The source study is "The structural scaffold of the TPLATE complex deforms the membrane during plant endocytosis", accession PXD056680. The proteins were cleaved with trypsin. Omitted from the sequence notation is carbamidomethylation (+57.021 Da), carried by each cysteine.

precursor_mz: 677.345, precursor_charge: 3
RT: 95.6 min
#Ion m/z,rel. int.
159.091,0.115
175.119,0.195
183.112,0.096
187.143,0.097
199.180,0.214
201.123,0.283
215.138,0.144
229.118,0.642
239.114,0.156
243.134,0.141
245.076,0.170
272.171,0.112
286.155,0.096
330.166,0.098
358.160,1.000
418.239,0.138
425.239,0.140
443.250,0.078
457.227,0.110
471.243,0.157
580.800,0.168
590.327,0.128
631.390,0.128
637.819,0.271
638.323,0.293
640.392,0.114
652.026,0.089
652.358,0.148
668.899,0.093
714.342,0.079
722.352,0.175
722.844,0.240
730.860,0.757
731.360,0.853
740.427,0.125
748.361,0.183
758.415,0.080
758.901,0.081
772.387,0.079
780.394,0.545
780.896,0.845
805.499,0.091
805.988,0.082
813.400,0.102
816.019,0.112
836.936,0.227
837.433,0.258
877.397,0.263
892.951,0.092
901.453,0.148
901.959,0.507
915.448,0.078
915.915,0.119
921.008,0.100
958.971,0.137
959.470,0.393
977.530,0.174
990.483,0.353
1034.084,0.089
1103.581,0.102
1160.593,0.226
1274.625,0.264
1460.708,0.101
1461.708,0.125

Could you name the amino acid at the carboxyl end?
R, that is, arginine.

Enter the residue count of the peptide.
17 residues in total.

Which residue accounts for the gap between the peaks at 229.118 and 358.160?
Taking the difference yields 129.042, in agreement with glutamate (E), residue mass 129.043.

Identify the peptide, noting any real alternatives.
LDEIVWNGLLENTDKDR (very high)

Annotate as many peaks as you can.
| m/z | ion |
|---|---|
| 175.12 | y1 |
| 418.24 | y3 |
| 748.36 | y6 |
| 877.40 | y7 |
| 990.48 | y8 |
| 1103.58 | y9 |
| 1160.59 | y10 |
| 580.80 | y10++ |
| 1274.63 | y11 |
| 637.82 | y11++ |
| 1460.71 | y12 |
| 730.86 | y12++ |
| 780.39 | y13++ |
| 836.94 | y14++ |
| 901.45 | y15++ |
| 958.97 | y16++ |
| 229.12 | b2 |
| 358.16 | b3 |
| 471.24 | b4 |
| 722.35 | y12-NH3++ |
| 892.95 | y15-NH3++ |
| 201.12 | a2 |
| 330.17 | a3 |
| 443.25 | a4 |
| 215.14 | int EI-CO |
| 243.13 | int EI |
| 245.08 | int DE |
| 286.16 | int VW |
| 457.23 | int DEIV |
| 159.09 | imm. W |
| 638.32 | y11++ M+1 |
| 731.36 | y12++ M+1 |
| 780.90 | y13++ M+1 |
| 837.43 | y14++ M+1 |
| 1461.71 | y12 M+1 |

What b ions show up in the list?
b2, b3 and b4.

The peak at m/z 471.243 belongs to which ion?
m/z 471.243 is due to b4, that is, the first 4 residues (LDEI), charge 1+.